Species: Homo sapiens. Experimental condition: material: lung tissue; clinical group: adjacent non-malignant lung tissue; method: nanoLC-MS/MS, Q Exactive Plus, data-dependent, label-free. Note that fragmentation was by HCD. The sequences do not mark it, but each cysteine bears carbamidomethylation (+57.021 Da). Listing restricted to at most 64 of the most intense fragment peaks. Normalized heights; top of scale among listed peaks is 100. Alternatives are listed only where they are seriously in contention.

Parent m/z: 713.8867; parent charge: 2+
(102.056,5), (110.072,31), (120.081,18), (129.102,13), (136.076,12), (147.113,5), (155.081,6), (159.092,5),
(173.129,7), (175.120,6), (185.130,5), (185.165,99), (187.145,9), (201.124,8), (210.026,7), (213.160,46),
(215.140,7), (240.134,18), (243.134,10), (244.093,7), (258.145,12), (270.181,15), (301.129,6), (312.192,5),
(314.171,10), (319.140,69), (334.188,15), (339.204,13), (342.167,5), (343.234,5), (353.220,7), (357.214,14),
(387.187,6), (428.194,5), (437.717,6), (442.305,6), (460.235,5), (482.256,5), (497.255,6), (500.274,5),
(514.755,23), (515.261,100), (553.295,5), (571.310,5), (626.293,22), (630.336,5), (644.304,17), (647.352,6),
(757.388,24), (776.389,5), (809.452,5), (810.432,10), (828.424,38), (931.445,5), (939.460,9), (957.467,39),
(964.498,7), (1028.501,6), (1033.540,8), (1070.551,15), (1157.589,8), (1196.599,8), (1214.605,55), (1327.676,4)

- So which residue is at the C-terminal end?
  Tyrosine [Y].

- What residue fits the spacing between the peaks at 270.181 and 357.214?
  The residue matching the gap of 87.033 is serine (S), residue mass 87.032.

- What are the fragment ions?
  y2 +HY (319.140), y4 +PV (515.261), y5 +E (644.304), y6 +L (757.388), y7 +A (828.424), y8 +E (957.467), y9 +L (1070.551), y10 +S (1157.589), y11 +G (1214.605), b2 +VL (213.160), b3 +G (270.181), b4 +S (357.214), y2-H2O (301.129), y4-H2O (497.255), y5-H2O (626.293), y8-H2O (939.460), y11-H2O (1196.599), b4-H2O (339.204), a2 (185.165), int. SL-CO (173.129), int. AL (185.130), int. SL (201.124), int. LE-CO (215.140), int. LGS-H2O (240.134), int. LE (243.134), int. LGS (258.145), int. LEA (314.171), int. PVH (334.188), int. GSLE (387.187), imm(E) (102.056), imm(H) (110.072), imm(Y) (136.076)

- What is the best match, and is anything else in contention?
  VLGSLEALEPVHY (prob. 99%)

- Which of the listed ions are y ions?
  y2, y4, y5, y6, y7, y8, y9, y10 and y11.

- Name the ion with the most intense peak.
  For m/z 515.261, the assignment is y4: the last 4 residues (PVHY), charge 1+.

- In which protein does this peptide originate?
  Amine oxidase [flavin-containing] B (MAOB, P27338), residues 371 to 383.